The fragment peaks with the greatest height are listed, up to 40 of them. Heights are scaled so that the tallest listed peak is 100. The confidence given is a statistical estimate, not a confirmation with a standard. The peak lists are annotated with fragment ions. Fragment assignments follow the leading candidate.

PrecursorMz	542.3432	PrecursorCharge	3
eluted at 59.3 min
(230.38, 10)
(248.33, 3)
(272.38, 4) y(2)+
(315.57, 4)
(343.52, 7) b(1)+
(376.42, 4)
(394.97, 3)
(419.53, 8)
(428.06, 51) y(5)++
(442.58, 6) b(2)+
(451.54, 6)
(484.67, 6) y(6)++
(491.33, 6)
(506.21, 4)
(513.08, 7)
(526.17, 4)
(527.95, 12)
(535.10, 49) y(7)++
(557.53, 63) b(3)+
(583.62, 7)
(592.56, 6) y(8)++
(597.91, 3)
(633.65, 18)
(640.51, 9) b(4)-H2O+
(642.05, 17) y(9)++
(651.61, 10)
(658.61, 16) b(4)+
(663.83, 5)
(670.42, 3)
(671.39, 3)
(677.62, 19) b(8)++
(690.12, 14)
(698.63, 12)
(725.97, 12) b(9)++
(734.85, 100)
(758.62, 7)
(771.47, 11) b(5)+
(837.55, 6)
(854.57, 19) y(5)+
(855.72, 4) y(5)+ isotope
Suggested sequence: (tmt)-LVDTLPQK(tmt)PR
How sure: very strong, 99%
Mods: a TMT 6/10/11-plex tag on the N-terminus and a TMT 6/10/11-plex tag on K8
Formula: C68[13C]8H131N17[15N]2O19
Calculated monoisotopic mass: 1624.0078 Da
Mass error: -0.0 ppm
Matched intensity: 54%
Protein's organism: Homo sapiens
Precursor neutral mass: 1624.008 Da
Order not shown by the fragments: P6-K8

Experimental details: Organism of origin: Homo sapiens. Sample details: material: bronchoalveolar lavage fluid supernatant; mixed groups: active TB pretreatment and end of treatment in one TMT set; extract: albumin and IgG depleted, C18 StageTip fractionated peptides; fraction: fraction 7. Proteins were subjected to digestion with trypsin. Instrument = Orbitrap Fusion Lumos; fragmentation = CID. Fragments were measured at unit resolution, so match them within 0.5 m/z.